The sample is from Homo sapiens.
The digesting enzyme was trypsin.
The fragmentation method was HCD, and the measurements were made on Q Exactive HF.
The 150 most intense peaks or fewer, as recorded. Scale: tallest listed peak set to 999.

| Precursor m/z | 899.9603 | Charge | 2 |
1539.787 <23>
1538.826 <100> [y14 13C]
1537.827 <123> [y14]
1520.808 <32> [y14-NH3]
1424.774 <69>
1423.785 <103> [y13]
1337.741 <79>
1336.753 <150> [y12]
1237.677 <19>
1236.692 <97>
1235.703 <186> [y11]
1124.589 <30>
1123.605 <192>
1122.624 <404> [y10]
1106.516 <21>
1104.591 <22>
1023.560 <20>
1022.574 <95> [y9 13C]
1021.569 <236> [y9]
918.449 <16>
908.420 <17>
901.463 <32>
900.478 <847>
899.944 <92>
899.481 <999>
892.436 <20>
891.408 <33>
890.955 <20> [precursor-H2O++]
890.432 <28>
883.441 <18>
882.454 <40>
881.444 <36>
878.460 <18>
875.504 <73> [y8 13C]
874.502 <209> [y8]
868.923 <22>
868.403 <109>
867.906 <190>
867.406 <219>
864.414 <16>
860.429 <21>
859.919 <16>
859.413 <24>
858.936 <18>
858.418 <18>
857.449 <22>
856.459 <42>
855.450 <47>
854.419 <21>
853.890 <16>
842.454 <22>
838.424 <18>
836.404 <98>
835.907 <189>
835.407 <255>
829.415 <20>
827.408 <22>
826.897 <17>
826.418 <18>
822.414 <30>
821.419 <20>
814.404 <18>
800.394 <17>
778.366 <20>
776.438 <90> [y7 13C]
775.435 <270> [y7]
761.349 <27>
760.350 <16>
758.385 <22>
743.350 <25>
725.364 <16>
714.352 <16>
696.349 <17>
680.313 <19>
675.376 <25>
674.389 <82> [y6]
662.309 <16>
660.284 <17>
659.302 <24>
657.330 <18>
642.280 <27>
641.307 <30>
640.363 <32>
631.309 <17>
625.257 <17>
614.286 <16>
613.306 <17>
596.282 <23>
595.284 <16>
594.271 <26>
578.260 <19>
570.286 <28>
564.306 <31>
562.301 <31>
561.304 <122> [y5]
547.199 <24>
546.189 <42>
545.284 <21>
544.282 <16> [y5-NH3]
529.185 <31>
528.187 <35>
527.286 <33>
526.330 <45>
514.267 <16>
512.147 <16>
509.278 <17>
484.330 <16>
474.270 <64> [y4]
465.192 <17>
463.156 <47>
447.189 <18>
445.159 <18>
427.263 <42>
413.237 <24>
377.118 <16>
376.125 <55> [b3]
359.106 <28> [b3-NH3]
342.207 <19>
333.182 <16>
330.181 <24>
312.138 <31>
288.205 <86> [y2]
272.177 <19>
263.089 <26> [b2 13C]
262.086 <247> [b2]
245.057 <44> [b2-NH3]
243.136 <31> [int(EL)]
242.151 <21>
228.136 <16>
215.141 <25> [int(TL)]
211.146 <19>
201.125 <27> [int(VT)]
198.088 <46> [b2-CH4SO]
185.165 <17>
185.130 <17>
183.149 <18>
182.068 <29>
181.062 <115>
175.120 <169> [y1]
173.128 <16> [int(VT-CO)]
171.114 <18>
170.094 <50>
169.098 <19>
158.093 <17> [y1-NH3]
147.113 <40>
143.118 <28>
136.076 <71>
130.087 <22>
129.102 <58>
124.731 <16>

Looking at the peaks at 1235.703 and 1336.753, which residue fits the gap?
The distance between the peaks is 101.050, which fits the residue mass of threonine (T), 101.048.

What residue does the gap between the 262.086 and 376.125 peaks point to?
gap=114.039; residue=asparagine (N); residue mass=114.043

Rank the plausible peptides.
{"NM[Oxidation]NSTLTFVTLSGELR": 0.99}